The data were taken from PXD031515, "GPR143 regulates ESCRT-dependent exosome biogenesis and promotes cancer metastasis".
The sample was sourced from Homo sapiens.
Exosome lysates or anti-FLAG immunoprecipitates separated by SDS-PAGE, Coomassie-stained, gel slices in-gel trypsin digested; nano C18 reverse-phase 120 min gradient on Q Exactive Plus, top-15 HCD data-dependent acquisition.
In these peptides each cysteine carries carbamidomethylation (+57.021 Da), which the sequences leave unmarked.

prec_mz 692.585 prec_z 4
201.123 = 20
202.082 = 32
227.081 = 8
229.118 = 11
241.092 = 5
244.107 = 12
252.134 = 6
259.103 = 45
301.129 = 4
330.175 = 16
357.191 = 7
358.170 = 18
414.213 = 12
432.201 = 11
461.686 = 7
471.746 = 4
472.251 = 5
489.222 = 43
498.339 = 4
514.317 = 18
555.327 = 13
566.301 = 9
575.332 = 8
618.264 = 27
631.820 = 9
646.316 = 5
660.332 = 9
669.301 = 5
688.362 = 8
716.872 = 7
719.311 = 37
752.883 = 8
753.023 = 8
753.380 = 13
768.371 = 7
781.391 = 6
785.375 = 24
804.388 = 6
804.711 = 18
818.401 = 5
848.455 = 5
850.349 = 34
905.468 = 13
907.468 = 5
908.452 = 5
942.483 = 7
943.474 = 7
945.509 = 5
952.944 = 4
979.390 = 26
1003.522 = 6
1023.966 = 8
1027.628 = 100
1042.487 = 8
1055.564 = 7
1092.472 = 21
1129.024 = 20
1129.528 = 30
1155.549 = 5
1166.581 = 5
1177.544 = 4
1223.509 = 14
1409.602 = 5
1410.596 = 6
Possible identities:
#1 GLWGPPIGSHLDKWMLEMTEGPCR (99%)
Mods: only the fixed ones | Molecular formula: C123H187N33O34S3 | Theoretical neutral mass: 2766.3080 Da | Backbone bonds with an ion: 13 of 23 | Taxon: Homo sapiens
Peak annotations:
201.123 = 20 "?"
202.082 = 32 "?"
227.081 = 8 "?"
229.118 = 11 "?"
241.092 = 5 "?"
244.107 = 12 "?"
252.134 = 6 "int(GPP)"
259.103 = 45 "?"
301.129 = 4 "y(5)-NH3²⁺"
330.175 = 16 "?"
357.191 = 7 "b(3)"
358.170 = 18 "?"
414.213 = 12 "b(4)"
432.201 = 11 "y(3)"
461.686 = 7 "?"
471.746 = 4 "?"
472.251 = 5 "?"
489.222 = 43 "y(4)"
498.339 = 4 "?"
514.317 = 18 "?"
555.327 = 13 "?"
566.301 = 9 "?"
575.332 = 8 "?"
618.264 = 27 "y(5)"
631.820 = 9 "?"
646.316 = 5 "?"
660.332 = 9 "?"
669.301 = 5 "?"
688.362 = 8 "?"
716.872 = 7 "?"
719.311 = 37 "y(6)"
752.883 = 8 "?"
753.023 = 8 "y(19)³⁺"
753.380 = 13 "?"
768.371 = 7 "?"
781.391 = 6 "?"
785.375 = 24 "y(20)³⁺"
804.388 = 6 "y(21)³⁺"
804.711 = 18 "?"
818.401 = 5 "?"
848.455 = 5 "?"
850.349 = 34 "y(7)"
905.468 = 13 "?"
907.468 = 5 "?"
908.452 = 5 "?"
942.483 = 7 "?"
943.474 = 7 "?"
945.509 = 5 "?"
952.944 = 4 "?"
979.390 = 26 "y(8)"
1003.522 = 6 "?"
1023.966 = 8 "y(17)²⁺"
1027.628 = 100 "?"
1042.487 = 8 "?"
1055.564 = 7 "?"
1092.472 = 21 "y(9)"
1129.024 = 20 "y(19)²⁺"
1129.528 = 30 "y(19)²⁺+i"
1155.549 = 5 "?"
1166.581 = 5 "?"
1177.544 = 4 "y(20)²⁺"
1223.509 = 14 "y(10)"
1409.602 = 5 "y(11)"
1410.596 = 6 "y(11)+i"